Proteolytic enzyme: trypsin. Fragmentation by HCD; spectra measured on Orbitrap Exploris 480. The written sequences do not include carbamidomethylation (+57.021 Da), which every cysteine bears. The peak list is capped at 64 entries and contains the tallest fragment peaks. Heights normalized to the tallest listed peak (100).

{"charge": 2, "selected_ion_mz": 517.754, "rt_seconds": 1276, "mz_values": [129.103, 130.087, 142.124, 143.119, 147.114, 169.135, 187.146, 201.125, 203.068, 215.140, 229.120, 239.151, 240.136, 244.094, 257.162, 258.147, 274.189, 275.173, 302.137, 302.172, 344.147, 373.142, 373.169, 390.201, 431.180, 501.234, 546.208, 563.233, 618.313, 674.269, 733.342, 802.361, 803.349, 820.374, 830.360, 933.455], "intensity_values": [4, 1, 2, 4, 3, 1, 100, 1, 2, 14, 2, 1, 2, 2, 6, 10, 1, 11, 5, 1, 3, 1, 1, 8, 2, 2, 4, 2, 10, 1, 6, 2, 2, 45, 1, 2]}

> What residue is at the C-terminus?
Lysine (K).

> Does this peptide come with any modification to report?
Nope.

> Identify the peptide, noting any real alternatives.
TLSDVEDQK (99%)

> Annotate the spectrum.
187.146 (a2), 820.374 (y7), 215.140 (b2), 275.173 (y2), 618.313 (y5), 258.147 (y2-NH3), 390.201 (y3), 257.162 (y2-H2O), 733.342 (y6), 302.137 (SDV internal), 129.103 (y1-H2O), 344.147 (DVE internal), 147.114 (y1), 802.361 (y7-H2O), 933.455 (y8), 431.180 (SDVE internal), 203.068 (SD internal), 244.094 (DQ internal), 229.120 (VE internal), 501.234 (y4-H2O), 803.349 (y7-NH3), 302.172 (b3), 130.087 (y1-NH3), 201.125 (LS internal)